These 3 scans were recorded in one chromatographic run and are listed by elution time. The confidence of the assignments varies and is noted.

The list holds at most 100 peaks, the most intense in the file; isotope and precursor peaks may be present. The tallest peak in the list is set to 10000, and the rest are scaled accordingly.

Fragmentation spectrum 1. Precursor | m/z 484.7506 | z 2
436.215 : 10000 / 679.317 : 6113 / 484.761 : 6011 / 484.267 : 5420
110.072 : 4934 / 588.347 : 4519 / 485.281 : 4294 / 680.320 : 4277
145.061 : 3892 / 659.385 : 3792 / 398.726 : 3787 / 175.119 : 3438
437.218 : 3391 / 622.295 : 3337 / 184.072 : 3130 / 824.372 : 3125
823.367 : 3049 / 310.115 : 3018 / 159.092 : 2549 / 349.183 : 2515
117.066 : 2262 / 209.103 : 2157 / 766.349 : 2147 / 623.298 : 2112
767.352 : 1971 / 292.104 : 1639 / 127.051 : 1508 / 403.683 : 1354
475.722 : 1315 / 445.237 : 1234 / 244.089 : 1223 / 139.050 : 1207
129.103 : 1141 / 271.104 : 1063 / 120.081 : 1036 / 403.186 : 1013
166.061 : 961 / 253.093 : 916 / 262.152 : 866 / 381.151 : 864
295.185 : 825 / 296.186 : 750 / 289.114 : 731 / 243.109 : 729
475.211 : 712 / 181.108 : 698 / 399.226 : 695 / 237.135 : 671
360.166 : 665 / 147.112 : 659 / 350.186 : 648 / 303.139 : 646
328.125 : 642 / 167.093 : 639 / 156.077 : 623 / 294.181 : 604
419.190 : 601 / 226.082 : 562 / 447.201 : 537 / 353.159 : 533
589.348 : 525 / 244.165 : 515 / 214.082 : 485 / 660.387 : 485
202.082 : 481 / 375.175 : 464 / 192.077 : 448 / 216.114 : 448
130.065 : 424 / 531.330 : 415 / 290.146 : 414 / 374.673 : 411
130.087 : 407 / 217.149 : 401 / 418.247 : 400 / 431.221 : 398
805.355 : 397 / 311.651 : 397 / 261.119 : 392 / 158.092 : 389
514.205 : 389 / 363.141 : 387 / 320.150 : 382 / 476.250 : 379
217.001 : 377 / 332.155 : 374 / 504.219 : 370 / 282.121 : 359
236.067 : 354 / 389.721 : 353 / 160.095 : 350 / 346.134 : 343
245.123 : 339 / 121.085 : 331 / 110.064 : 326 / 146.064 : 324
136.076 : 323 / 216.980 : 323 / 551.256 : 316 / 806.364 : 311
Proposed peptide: GDHAGIKDR
Confidence: 0.99
Chemical formula: C39H65N15O14; Explained intensity: 25%; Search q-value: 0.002; Taxon: Homo sapiens; Precursor neutral mass: 967.487 Da; Peptide ends: one end was not made by the enzyme
Peak assignments:
110.072  H immonium
145.061  a(2)
146.064  a(2) iso1
158.092  y(1)-NH3
175.119  y(1)
282.121  a(3)
290.146  y(2)
292.104  b(3)-H2O
310.115  b(3)
353.159  a(4)
363.141  b(4)-H2O
381.151  b(4)
389.721  y(7)-H2O++
398.726  y(7)++
399.226  y(7)++ iso1
418.247  y(3)
531.330  y(4)
551.256  b(6)
588.347  y(5)
589.348  y(5) iso1
659.385  y(6)
660.387  y(6) iso1

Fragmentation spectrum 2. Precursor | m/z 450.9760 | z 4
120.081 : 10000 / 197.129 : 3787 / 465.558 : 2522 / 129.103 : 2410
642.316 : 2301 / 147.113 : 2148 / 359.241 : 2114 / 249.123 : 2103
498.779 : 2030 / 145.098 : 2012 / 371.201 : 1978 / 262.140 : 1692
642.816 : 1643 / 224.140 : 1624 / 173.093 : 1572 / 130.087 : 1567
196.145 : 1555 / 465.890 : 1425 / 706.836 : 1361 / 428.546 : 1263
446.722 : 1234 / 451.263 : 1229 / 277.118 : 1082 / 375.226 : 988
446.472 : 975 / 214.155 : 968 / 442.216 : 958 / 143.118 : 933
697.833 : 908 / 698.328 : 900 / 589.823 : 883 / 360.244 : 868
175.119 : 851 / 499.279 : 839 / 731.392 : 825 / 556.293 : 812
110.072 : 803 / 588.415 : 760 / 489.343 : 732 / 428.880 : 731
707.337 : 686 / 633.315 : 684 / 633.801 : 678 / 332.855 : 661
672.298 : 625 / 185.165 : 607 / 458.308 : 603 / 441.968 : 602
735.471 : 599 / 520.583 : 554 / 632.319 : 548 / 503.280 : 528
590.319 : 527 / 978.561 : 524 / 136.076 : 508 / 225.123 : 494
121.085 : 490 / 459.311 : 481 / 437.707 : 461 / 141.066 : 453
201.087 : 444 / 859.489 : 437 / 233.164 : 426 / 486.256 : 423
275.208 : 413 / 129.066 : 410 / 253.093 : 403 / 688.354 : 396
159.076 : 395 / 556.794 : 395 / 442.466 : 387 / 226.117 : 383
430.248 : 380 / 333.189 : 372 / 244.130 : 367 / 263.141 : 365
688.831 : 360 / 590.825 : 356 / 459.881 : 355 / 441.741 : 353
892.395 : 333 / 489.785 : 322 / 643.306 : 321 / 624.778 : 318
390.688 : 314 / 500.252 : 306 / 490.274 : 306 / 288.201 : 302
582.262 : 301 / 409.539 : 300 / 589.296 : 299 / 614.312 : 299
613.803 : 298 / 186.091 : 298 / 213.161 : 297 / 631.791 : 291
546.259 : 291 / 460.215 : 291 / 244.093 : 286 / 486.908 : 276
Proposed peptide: QLFEGDDHKVEQLDK
Confidence: 0.99
Chemical formula: C78H121N21O28; Explained intensity: 59%; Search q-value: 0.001; Taxon: Homo sapiens; Precursor neutral mass: 1799.875 Da; Peptide ends: one end was not made by the enzyme
Peak assignments:
110.072  H immonium
120.081  F immonium
121.085  F immonium iso1
129.103  y(1)-H2O
130.087  y(1)-NH3
147.113  y(1)
214.155  a(2)
224.140  b(2)-H2O
225.123  b(2)-NH3
244.130  y(2)-H2O
249.123  FE-CO internal
253.093  DH internal
262.140  y(2)
263.141  y(2) iso1
277.118  FE internal
332.855  y(8)+++
333.189  y(8)+++ iso1
371.201  y(9)+++
375.226  y(3)
390.688  y(13)++++
409.539  y(10)+++
428.546  y(11)+++
428.880  y(11)+++ iso1
430.248  y(7)++
446.472  parent-H2O++++
446.722  parent-NH3++++
486.256  y(4)-NH3
498.779  y(8)++
499.279  y(8)++ iso1
500.252  b(4)-H2O
503.280  y(4)
520.583  y(13)+++
556.293  y(9)++
556.794  y(9)++ iso1
613.803  y(10)++
614.312  y(5)-H2O
632.319  y(5)
633.315  y(11)-H2O++
633.801  y(11)-NH3++
642.316  y(11)++
642.816  y(11)++ iso1
672.298  b(6)-H2O
697.833  y(12)-H2O++
698.328  y(12)-H2O++ iso1
706.836  y(12)++
707.337  y(12)++ iso1
731.392  y(6)
859.489  y(7)

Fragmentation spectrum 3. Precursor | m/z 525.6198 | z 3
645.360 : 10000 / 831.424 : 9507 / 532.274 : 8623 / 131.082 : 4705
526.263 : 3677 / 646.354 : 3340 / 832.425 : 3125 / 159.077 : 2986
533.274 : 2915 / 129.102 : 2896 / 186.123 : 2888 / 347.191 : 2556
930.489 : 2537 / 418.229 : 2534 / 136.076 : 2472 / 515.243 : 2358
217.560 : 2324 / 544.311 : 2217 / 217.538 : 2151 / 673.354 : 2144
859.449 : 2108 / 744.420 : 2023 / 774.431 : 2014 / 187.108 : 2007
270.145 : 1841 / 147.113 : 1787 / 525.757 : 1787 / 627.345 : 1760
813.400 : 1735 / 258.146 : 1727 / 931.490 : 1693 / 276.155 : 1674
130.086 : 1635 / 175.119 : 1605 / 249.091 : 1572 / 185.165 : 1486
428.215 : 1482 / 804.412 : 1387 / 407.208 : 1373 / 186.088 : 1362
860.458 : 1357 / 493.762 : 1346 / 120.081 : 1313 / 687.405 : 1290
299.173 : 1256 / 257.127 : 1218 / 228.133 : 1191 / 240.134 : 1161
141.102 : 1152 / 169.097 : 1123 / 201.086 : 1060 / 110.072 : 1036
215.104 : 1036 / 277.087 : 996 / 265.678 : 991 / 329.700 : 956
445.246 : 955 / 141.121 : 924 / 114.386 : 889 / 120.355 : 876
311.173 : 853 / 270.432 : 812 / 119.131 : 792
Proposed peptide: SATK(+57.02)VTADVINAAEK
Confidence: 0.50
Not ruled out: (+57.02)-SATKVTADVINAAEK (prob. 0.25); another sequence or form (prob. 0.25)
Positional isomers that this scan does not fully resolve.
Precursor neutral mass: 1573.838 Da
Peak assignments (first sequence):
129.102  y(1)-H2O
130.086  y(1)-NH3
131.082  a(2)
147.113  y(1)
159.077  b(2)
186.088  NA internal
187.108  DV-CO internal
201.086  AE internal
215.104  DV internal
228.133  IN internal
257.127  NAA internal
258.146  y(2)-H2O
276.155  y(2)
299.173  INA internal
347.191  y(3)
407.208  b(8)-H2O++
418.229  y(4)
428.215  b(4)-NH3
445.246  b(4)
515.243  y(5)-NH3
532.274  y(5)
533.274  y(5) iso1
544.311  b(5)
627.345  b(6)-H2O
645.360  b(6)
744.420  y(7)
813.400  b(8)-H2O
831.424  b(8)
832.425  b(8) iso1
859.449  y(8)
860.458  y(8) iso1
930.489  b(9)
931.490  b(9) iso1

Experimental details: The sample analysed here came from Homo sapiens. Digested with trypsin. The instrument was Q Exactive, and the fragmentation method was HCD.